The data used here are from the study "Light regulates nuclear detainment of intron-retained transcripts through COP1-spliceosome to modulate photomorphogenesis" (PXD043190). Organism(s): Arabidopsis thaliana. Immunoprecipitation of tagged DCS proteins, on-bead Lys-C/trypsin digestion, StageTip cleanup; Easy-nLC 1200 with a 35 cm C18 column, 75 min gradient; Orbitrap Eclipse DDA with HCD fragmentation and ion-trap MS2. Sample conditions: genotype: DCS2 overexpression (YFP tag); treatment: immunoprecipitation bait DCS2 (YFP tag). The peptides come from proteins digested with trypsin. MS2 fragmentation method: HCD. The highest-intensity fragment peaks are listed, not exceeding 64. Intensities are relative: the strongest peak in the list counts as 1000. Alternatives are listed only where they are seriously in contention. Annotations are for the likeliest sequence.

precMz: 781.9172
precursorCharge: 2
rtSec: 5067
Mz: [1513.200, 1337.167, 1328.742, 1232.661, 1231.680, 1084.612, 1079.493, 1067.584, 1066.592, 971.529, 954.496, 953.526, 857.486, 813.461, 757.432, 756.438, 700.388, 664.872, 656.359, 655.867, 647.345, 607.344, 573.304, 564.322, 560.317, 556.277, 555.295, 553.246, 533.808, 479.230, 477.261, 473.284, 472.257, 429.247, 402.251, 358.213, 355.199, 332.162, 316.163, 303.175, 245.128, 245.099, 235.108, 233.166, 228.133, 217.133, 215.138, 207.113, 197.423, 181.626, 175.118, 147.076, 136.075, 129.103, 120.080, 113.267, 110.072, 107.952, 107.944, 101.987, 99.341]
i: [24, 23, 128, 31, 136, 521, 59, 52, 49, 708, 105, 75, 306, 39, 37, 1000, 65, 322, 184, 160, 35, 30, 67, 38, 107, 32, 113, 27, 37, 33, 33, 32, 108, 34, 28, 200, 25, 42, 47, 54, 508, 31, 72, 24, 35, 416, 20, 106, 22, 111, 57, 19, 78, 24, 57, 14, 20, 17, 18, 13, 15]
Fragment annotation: 175.118 y1 +R; 303.175 y2 +Q; 402.251 y3 +V; 473.284 y4 +A; 560.317 y5 +S; 756.438 y7 +PV; 857.486 y8 +T; 429.247 y8^2; 971.529 y9 +N; 1084.612 y10 +L; 1231.680 y11 +F; 1328.742 y12 +P; 664.872 y12^2; 700.388 y13^2 +A; 235.108 b2 +YA; 332.162 b3 +P; 479.230 b4 +F; 953.526 y9-H2O; 954.496 y9-NH3; 477.261 y9-H2O^2; 1066.592 y10-H2O; 1067.584 y10-NH3; 533.808 y10-H2O^2; 607.344 y11-H2O^2; 655.867 y12-H2O^2; 656.359 y12-NH3^2; 207.113 a2; 217.133 int(PF-CO); 228.133 int(LN); 245.128 int(PF); 355.199 int(PVSA); 358.213 int(PFL); 472.257 int(PFLN); 573.304 int(PFLNT); 120.080 imm(F); 136.075 imm(Y)
Proposed sequence: YAPFLNTPVSAVQR
Posterior probability: 0.99
Elemental formula: C72H111N19O20
Calculated mass: 1561.8253 Da
Bond coverage: 12 of 13
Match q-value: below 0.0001
Taxon: Arabidopsis thaliana
Neutral mass: 1561.820 Da
Order not shown by the fragments: P8-V9